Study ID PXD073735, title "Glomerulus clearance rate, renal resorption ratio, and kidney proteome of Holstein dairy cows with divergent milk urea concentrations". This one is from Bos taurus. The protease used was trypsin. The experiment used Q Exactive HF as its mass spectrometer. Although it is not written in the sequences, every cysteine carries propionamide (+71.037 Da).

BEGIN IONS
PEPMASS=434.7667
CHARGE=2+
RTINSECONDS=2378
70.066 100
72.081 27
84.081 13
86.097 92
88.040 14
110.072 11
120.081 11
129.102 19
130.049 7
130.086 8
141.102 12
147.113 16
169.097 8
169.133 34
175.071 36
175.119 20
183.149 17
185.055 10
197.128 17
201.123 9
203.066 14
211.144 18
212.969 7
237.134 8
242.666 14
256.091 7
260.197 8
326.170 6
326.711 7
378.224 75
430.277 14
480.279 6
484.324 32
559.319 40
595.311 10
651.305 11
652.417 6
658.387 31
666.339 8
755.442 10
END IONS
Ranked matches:
#1 LPVEAALR [99%]
Mods: none
Molecular formula: C39H69N11O11
Monoisotopic mass: 867.5178 Da
Error: +1.2 ppm
Share of listed intensity explained: 62%
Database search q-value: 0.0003
Protein's organism: Bos taurus
Residues whose order the peaks leave open: A5-L7
Fragment annotation: 70.066 [imm(P)] | 86.097 [imm(L/I)] | 378.224 [y7^2] | 559.319 [y5] | 169.133 [int. PV-28] | 658.387 [y6] | 72.081 [imm(V)] | 175.119 [y1] | 211.144 [b2] | 197.128 [int. PV] | 183.149 [a2] | 430.277 [y4] | 755.442 [y7] | 326.170 [int. PVE]